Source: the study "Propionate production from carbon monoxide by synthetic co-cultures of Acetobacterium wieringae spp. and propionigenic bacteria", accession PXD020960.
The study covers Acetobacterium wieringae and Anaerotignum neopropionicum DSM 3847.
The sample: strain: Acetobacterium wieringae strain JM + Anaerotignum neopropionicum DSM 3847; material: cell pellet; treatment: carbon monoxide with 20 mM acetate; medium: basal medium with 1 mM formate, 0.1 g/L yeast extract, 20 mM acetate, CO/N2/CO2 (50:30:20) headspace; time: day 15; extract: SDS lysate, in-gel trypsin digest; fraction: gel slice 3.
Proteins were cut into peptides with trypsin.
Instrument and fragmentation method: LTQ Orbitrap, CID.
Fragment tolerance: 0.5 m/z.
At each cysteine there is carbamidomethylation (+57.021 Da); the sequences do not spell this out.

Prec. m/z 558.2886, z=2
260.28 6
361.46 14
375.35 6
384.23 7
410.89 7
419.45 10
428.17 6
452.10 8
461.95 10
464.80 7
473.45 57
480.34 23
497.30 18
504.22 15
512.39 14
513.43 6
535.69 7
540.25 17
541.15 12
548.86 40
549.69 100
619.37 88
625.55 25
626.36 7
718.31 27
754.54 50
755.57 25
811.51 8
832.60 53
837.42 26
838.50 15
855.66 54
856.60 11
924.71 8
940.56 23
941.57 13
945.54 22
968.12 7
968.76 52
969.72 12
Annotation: 375.35 y3 | 473.45 y8 2+ | 480.34 b5-NH3 | 497.30 b5 | 504.22 y4 | 549.69 parent-H2O 2+ | 619.37 y5 | 718.31 y6 | 832.60 y7 | 945.54 y8
Proposed peptide: GIINVDEAER
Certainty: very strong
Calculated mass: 1114.5619 Da | Precursor error: +0.7 ppm | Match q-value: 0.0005